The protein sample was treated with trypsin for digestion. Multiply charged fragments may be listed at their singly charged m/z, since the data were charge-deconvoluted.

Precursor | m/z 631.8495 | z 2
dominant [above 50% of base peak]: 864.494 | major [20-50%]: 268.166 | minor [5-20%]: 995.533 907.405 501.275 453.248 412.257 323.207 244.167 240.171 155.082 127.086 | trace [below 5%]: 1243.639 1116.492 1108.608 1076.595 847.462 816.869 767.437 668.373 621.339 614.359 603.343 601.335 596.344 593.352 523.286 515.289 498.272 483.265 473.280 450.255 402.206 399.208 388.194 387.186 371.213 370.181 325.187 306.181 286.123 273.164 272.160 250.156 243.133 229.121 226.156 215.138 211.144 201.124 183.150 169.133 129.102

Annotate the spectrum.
{"a2": 127.086, "y1-H2O": 129.102, "b2": 155.082, "int PL-CO": 183.150, "int PL": 211.144, "y2-H2O": 226.156, "a3": 240.171, "y2": 244.167, "b3-H2O": 250.156, "b3": 268.166, "int PVQ": 325.187, "a4": 371.213, "b4": 399.208, "y4": 412.257, "int PVQQ": 453.248, "y9(2+)": 498.272, "y5-NH3": 523.286, "y11(2+)": 603.343, "int PVQQPA": 621.339, "y6": 668.373, "y7": 767.437, "y8-NH3": 847.462, "y8": 864.494, "y9": 995.533, "y10": 1108.608}

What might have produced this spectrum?
* GPLMPVQQPAPK, 99%

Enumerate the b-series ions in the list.
b2, b3 and b4.

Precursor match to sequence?
Computed m/z 631.8499, giving -0.7 ppm error.

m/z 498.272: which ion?
The peak at m/z 498.272 belongs to y9(2+), i.e. the last 9 residues (MPVQQPAPK), charge 2+.

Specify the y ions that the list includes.
y2, y4, y6, y7, y8, y9, y10 and y11.